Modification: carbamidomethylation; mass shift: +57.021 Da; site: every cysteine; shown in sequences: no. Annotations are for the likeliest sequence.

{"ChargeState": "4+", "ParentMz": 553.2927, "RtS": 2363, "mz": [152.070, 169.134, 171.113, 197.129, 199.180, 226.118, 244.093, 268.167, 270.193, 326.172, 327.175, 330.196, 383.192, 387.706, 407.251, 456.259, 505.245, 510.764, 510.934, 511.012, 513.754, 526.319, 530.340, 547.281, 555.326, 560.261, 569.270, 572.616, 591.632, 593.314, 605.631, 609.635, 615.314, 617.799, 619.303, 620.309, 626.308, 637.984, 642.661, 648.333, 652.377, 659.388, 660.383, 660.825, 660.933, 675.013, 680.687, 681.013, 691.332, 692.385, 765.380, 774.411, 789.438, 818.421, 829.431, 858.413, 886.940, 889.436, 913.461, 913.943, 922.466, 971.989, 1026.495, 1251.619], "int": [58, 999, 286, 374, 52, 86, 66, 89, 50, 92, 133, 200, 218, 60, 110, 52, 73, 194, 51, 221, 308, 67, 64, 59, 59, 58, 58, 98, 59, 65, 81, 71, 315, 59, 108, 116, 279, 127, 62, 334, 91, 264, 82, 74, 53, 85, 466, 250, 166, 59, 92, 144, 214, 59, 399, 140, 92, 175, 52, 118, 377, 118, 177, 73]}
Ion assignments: int. VP-CO (169.134), y17^3 (680.687), y13^2 (829.431), y15^2 (922.466), int. VP (197.129), y16^3 (648.333), y15^3 (615.314), y8^2 (513.754), b2 (171.113), y10^2 (626.308), y5 (659.388), y17^4 iso1 (511.012), int. PVAD (383.192), y5^2 (330.196), y17^4 (510.764), y8 (1026.495), y7 (889.436), y6 (774.411), y16^2 (971.989), y15-NH3^2 (913.943), int. LRH (407.251), y14^2 (886.940), int. PVADLR (652.377), b3 (268.167), int. PQ (226.118), y8-NH3^2 (505.245), y10 (1251.619), y4 (530.340), y6^2 (387.706), y14^3 (591.632), y10-NH3^2 (617.799), y9-NH3^2 (569.270), y15-H2O^2 (913.461), int. ADLR (456.259), int. LR (270.193)
Matches:
1. AVPVADLRHPQHDDERVQK [high]
Modifications: none
Matched intensity: 72%
Bond coverage: 11 of 18
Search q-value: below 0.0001
Protein's organism: Caenorhabditis elegans
Neutral mass: 2209.142 Da

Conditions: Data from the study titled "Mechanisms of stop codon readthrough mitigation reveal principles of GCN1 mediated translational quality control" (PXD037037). The study's record names Caenorhabditis elegans and Homo sapiens. Protein digestion was performed with trypsin. Fragmentation: HCD; instrument: Q Exactive HF.